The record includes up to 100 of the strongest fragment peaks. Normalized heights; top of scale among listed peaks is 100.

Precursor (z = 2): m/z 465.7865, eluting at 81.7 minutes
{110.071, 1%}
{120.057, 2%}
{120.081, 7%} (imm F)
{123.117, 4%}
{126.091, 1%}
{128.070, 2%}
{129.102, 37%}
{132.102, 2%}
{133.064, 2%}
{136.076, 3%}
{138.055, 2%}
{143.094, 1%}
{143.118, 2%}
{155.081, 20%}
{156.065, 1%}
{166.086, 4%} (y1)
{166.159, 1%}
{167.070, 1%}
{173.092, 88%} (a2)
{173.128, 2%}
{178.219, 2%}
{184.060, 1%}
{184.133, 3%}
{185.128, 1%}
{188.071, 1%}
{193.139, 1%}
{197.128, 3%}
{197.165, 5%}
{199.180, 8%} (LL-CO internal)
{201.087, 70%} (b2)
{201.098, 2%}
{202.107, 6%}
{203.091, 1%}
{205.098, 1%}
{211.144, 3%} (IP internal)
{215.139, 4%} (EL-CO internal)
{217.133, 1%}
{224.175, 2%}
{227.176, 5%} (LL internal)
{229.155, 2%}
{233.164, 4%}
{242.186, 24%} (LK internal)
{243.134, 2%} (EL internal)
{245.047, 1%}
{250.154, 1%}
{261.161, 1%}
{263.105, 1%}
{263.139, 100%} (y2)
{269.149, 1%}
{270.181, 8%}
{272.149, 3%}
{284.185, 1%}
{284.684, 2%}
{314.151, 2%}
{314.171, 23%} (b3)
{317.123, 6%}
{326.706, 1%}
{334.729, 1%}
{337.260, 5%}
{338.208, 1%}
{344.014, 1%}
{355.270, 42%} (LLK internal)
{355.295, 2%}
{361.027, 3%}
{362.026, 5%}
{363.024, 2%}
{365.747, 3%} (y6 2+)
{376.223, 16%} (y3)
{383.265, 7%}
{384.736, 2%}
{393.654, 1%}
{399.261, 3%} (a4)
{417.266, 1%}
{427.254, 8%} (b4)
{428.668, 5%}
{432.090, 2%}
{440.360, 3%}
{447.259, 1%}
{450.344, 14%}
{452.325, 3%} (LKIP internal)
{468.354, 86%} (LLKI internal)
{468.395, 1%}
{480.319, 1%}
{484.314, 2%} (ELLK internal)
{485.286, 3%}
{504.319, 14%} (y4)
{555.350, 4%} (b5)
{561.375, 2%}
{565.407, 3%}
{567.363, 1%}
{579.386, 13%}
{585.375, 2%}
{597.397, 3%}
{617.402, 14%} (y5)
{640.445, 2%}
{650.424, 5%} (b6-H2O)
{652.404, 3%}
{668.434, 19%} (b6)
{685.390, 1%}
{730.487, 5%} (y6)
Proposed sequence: AELLKIPF (firm)
Calculated mass: 929.5586 Da; Precursor error: -0.2 ppm; Intensity explained: 70%; Bond coverage: 6 of 7; Protein match: UDP-glucuronosyltransferase 2B4 (UGT2B4, P06133); Position in protein: 161-168; Organism: Homo sapiens; Precursor neutral mass: 929.558 Da; Order taken from the database: A1-E2

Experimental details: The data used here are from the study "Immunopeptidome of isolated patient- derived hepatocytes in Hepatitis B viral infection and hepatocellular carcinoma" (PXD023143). Sample source (organism): Homo sapiens. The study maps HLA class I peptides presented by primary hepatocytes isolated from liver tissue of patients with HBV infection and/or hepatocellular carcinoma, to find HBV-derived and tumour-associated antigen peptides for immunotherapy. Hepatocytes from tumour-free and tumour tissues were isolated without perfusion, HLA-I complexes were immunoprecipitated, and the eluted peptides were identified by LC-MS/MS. Conditions of this sample: extract: HLA-I bound peptides (immunoprecipitation). Data were acquired on peptides that had not been treated with a protease. MS2 spectra: HCD, acquired on Orbitrap Fusion Lumos.